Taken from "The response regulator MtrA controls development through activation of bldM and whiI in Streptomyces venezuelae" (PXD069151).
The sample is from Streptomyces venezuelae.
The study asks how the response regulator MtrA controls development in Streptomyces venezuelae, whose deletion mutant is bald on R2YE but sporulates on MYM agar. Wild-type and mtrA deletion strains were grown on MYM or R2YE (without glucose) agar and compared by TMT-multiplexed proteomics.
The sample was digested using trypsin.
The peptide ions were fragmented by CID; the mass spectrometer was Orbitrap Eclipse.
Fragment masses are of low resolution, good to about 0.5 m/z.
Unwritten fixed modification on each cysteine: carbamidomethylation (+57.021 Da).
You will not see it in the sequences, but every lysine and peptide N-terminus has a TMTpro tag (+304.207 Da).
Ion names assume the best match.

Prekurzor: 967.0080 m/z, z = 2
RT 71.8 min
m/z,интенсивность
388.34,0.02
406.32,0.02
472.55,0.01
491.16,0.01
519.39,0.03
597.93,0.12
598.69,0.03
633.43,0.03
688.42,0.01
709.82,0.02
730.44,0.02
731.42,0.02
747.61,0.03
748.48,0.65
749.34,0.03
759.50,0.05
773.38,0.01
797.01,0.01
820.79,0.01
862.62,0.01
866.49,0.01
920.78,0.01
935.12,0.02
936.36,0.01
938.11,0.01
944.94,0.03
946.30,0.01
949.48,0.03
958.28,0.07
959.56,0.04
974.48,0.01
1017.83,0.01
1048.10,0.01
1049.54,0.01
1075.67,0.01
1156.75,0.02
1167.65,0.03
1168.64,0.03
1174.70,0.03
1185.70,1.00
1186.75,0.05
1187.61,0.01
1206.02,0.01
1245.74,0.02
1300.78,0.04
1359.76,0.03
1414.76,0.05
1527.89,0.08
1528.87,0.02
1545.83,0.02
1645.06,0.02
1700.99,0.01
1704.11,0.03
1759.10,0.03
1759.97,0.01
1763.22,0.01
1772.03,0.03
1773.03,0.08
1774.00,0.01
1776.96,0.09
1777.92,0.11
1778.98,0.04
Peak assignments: {"388.34": "y3", "688.42": "y5", "759.50": "y6", "959.56": "y8", "1185.70": "y10", "1300.78": "y11", "1414.76": "y12", "406.32": "b1", "519.39": "b2", "633.43": "b3", "748.48": "b4", "1075.67": "b7", "1174.70": "b8", "1245.74": "b9", "1359.76": "b10", "1545.83": "b11", "1759.10": "b13", "1167.65": "y10-H2O", "1168.64": "y10-NH3", "731.42": "b4-NH3", "1156.75": "b8-H2O", "958.28": "prec-H2O++", "749.34": "b4 M+1", "1186.75": "y10 M+1", "1759.97": "b13 M+1"}
Candidates, best first:
1. TLNDPETVANWVNR (99%)
Calculated monoisotopic mass: 1932.0026 Da
Bonds covered: 11 of 13
Source protein: Tyrosine--tRNA ligase (tyrS, A0A5P2AXT8)
Order not shown by the fragments: P5-E6, V12-N13